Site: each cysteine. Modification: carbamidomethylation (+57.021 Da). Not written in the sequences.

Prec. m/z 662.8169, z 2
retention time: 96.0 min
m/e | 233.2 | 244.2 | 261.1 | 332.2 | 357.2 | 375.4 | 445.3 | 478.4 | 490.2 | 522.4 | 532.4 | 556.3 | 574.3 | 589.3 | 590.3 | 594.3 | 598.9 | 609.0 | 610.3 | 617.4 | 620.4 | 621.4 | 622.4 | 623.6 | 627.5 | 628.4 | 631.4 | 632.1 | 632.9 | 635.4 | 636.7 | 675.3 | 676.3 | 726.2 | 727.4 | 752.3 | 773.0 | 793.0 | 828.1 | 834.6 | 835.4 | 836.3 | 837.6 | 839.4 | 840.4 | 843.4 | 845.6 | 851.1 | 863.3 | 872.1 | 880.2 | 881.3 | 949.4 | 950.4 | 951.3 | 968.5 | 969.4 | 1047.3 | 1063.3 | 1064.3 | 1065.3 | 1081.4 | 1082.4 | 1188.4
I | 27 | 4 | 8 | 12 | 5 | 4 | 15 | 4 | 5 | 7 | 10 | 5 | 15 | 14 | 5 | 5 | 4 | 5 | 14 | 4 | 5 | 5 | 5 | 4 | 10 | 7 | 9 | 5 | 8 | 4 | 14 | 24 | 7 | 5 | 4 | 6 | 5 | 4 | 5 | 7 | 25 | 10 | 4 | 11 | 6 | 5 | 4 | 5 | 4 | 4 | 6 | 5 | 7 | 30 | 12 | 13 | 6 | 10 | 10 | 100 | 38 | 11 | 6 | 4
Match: FINDCTELFR[Label:13C(6)15N(4)]
Probability correct: 99%
PTMs: a heavy SILAC label on R10; Formula: C52[13C]6H87N11[15N]4O18S; Calculated monoisotopic mass: 1323.6157 Da; Cleavages seen: 8 of 9; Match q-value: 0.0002; Precursor neutral mass: 1323.619 Da; Residues whose order the peaks leave open: F9-R10
Matched peaks: 233.2 = a2 | 261.1 = b2 | 332.2 = y2 | 357.2 = b3-H2O | 445.3 = y3 | 490.2 = b4 | 556.3 = y4-H2O | 574.3 = y4 | 589.3 = y9++ | 675.3 = y5 | 676.3 = y5 13C | 835.4 = y6 | 836.3 = y6 13C | 863.3 = b7-NH3 | 950.4 = y7 | 951.3 = y7 13C | 1047.3 = y8-NH3 | 1064.3 = y8 | 1065.3 = y8 13C

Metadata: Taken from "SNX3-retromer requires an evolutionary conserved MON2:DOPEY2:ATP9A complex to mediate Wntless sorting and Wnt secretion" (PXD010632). The analysed material came from Homo sapiens. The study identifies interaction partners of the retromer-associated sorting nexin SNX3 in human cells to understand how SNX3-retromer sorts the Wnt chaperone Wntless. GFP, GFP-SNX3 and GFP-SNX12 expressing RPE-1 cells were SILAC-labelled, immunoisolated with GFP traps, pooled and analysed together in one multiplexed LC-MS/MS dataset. Sample conditions: strain: RPE-1; material: cell lysate; extract: GFP nanotrap immunoprecipitation; silac channels: GFP (light), GFP-SNX3 (medium), GFP-SNX12 (heavy). Proteins were digested with trypsin. The peptide ions were fragmented by CID; the mass spectrometer was LTQ Orbitrap Velos. Fragment tolerance: 0.5 m/z.